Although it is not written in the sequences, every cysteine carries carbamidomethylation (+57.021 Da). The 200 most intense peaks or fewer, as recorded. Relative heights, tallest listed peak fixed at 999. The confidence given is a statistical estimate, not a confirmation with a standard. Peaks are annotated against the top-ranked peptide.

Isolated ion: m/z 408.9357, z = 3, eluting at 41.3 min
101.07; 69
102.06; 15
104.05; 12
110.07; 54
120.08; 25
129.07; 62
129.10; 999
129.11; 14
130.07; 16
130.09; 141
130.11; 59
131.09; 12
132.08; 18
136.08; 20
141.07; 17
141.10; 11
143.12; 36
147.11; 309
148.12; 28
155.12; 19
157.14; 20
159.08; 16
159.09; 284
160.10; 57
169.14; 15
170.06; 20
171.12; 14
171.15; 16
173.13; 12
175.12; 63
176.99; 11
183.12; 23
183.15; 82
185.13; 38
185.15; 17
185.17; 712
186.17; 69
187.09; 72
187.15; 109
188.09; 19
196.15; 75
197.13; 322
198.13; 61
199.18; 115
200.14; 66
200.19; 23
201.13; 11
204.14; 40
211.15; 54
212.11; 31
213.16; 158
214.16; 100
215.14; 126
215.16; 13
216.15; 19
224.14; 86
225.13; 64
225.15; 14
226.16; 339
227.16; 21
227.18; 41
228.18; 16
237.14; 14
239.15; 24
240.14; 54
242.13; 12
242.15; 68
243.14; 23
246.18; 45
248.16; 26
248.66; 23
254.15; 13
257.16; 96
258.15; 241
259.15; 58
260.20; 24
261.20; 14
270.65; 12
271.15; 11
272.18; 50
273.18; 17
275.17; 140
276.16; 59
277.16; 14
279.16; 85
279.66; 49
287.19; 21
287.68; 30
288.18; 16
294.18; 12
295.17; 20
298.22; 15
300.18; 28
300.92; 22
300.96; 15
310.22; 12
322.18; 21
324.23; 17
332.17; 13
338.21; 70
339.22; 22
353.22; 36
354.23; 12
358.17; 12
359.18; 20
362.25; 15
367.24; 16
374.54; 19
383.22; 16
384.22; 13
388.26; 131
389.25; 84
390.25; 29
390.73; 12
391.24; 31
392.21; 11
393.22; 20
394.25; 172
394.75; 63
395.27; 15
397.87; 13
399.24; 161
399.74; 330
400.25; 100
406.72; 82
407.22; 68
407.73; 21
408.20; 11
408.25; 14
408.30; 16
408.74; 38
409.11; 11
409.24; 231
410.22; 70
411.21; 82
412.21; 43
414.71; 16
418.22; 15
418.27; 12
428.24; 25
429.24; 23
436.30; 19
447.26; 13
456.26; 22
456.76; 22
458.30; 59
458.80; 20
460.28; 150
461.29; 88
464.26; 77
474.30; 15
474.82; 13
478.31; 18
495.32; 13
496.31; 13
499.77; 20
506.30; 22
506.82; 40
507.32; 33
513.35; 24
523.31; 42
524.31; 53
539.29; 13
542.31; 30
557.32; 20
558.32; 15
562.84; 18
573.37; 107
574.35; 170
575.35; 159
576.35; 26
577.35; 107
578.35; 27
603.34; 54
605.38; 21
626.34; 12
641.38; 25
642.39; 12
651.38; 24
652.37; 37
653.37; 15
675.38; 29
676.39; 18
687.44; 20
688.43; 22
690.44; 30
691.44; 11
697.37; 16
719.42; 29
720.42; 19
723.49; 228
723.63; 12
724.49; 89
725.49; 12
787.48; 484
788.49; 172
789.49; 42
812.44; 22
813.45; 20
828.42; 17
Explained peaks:
y1 147.11
y2 246.18
y3 393.22
y4 464.26
y5 577.35
y6 690.44
y7 787.48
y7²⁺ 394.25
y8²⁺ 458.30
y9²⁺ 506.82
b2 213.16
b3 310.22
y1-H2O 129.10
y1-NH3 130.09
y5-CH4SO 513.35
y7-CH4SO 723.49
y7-CH4SO²⁺ 362.25
y9-CH4SO²⁺ 474.82
b4-NH3²⁺ 211.15
a2 185.17
IIA internal 298.22
PII internal 324.23
IAM[Oxidation] internal 332.17
PIIA internal 395.27
IPKP internal 436.30
imm(M) 104.05
y1-NH3 iso1 131.09
y1 iso1 148.12
a2 iso1 186.17
y7²⁺ iso1 394.75
y8²⁺ iso1 458.80
y9²⁺ iso1 507.32
y5 iso1 578.35
y6 iso1 691.44
y7-CH4SO iso1 724.49
y7-CH4SO iso2 725.49
y7 iso1 788.49
y7 iso2 789.49
Rank 1: VIPKPIIAM[Oxidation]VK
Posterior probability: 0.99
Not ruled out: n/a
Modified residues: oxidation on M9 | Molecular formula: C58H105N13O13S | Theoretical neutral mass: 1223.7676 Da | Matched intensity: 36% | Bond coverage: 9 of 10 | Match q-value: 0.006 | Observed mass: 1223.785 Da

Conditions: Experimental condition: material: bacterial cells; medium: meat simulation medium; time: exponential growth phase. The digestion used trypsin. Fragment spectra were generated by HCD and measured on Q Exactive HF-X.